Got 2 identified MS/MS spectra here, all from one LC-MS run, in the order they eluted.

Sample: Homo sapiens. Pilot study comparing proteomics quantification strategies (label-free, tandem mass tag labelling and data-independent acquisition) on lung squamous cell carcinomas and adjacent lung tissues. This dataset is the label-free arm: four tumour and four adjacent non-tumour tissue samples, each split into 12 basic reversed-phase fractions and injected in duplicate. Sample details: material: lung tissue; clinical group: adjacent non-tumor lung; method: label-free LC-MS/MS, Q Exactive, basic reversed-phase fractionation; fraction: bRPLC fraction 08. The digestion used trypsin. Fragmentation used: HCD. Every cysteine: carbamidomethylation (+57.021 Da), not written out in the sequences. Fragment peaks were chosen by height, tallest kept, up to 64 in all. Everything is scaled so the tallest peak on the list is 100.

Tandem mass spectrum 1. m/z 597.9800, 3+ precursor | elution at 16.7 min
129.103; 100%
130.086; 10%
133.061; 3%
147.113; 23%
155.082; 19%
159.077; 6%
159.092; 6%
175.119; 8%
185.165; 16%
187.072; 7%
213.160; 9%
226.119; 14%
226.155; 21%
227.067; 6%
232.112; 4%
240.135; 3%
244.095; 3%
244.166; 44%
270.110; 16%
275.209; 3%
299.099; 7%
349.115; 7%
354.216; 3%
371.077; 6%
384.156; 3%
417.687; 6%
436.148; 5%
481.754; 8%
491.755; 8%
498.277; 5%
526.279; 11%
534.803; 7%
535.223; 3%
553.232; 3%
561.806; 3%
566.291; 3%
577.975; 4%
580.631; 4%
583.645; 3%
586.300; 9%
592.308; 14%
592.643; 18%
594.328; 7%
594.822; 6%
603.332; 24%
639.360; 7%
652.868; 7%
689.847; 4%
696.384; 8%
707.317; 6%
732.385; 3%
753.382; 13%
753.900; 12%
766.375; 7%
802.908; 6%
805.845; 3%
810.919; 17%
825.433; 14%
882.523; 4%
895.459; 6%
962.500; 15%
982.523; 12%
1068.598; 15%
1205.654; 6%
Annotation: 147.113 y1+ +K, 244.166 y2+ +P, 882.523 y7+, 1068.598 y8+ +W, 534.803 y8++, 1205.654 y9+ +H, 603.332 y9++, 652.868 y10++ +V, 696.384 y11++ +S, 810.919 y13++ +DN, 129.103 y1-H2O+, 130.086 y1-NH3+, 226.155 y2-H2O+, 594.328 y9-H2O++, 594.822 y9-NH3++, 270.110 b2-NH3+, 384.156 b3-NH3+, 707.317 b6-NH3+, 766.375 b12-NH3++, 592.308 parent-NH3+++, 354.216 int PQK, 159.092 W immonium, 592.643 parent-NH3+++ isotope
Peptide candidates: {"[Carbamyl]-KDNSVHWERPQKPK": "high, 99%"}

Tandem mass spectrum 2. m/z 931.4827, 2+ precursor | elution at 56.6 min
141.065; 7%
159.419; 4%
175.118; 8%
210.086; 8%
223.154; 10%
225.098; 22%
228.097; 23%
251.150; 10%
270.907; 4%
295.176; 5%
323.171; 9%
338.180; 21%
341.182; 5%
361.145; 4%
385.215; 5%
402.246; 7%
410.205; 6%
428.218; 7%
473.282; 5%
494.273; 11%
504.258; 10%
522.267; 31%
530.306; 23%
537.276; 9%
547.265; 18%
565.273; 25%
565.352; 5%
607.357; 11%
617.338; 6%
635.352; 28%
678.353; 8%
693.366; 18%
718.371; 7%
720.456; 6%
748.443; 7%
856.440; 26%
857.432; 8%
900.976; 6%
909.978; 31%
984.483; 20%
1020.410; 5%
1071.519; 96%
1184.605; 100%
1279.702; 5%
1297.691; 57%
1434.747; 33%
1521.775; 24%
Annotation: 175.118 y1+ +R, 402.246 y4+ +GVA, 473.282 y5+ +A, 530.306 y6+ +G, 693.366 y7+ +Y, 856.440 y8+ +Y, 984.483 y9+ +Q, 1071.519 y10+ +S, 1184.605 y11+ +L, 1297.691 y12+ +L, 1434.747 y13+ +H, 1521.775 y14+ +S, 141.065 b1+ +[Carbamyl]-P, 228.097 b2+ +S, 341.182 b3+ +L, 428.218 b4+ +S, 565.273 b5+ +H, 678.353 b6+ +L, 385.215 y4-NH3+, 210.086 b2-H2O+, 323.171 b3-H2O+, 410.205 b4-H2O+, 547.265 b5-H2O+, 537.276 a5+, 223.154 int HL-CO, 225.098 int SH, 251.150 int HL, 338.180 int LSH
Peptide candidates: {"[Carbamyl]-PSLSHLLSQYYGAGVAR": "high, 99%"}